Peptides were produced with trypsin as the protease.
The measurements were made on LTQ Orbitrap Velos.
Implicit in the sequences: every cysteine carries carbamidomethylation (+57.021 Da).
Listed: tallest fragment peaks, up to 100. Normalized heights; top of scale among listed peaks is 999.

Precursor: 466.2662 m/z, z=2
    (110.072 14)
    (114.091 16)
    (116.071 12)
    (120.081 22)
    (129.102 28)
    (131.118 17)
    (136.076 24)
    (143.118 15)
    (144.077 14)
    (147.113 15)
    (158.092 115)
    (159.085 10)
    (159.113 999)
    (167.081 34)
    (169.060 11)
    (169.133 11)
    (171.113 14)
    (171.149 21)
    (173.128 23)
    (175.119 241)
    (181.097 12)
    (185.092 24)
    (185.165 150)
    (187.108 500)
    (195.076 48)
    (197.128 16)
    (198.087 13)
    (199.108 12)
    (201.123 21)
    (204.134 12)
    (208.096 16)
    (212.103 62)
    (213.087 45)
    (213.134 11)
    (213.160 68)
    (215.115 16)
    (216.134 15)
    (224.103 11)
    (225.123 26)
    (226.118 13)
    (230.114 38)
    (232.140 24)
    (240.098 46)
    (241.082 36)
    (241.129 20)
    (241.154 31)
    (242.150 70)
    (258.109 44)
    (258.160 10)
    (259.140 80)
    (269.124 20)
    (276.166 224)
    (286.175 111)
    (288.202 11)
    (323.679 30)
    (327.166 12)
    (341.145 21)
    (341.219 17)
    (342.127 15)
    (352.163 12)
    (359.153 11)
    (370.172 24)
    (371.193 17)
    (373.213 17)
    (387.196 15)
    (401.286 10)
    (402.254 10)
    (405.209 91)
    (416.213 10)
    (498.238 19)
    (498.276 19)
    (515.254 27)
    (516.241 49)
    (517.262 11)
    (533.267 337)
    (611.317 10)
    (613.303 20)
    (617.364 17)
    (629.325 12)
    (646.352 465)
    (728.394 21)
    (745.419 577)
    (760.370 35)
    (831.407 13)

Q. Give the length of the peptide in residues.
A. Its length is 8 residues.

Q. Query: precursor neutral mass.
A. 930.518 Da, from (m/z − 1.00728) × 2.

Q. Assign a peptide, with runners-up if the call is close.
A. SVVLQETR - secure, 99%

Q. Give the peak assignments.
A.
- 175.119: y1
- 276.166: y2
- 405.209: y3
- 533.267: y4
- 646.352: y5
- 323.679: y5^2
- 745.419: y6
- 373.213: y6^2
- 187.108: b2
- 286.175: b3
- 158.092: y1-17
- 259.140: y2-17
- 387.196: y3-18
- 515.254: y4-18
- 516.241: y4-17
- 629.325: y5-17
- 728.394: y6-17
- 159.113: a2
- 185.165: internal VL-28
- 213.160: internal VL
- 230.114: internal QE-28
- 240.098: internal QE-18
- 242.150: internal LQ
- 258.109: internal QE
- 341.145: internal QET-18
- 341.219: internal VLQ
- 359.153: internal QET
- 371.193: internal LQE

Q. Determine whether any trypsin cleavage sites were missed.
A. Zero.

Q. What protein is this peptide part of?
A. Coatomer subunit gamma (MGAL_10B001934, A0A8B6BSR2), residues 25 to 32.

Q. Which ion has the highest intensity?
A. The ion a2 accounts for m/z 159.113: the first 2 residues (SV), charge 1+, minus CO.

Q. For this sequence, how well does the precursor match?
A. Calculation gives m/z 466.2640, hence an error of +4.7 ppm.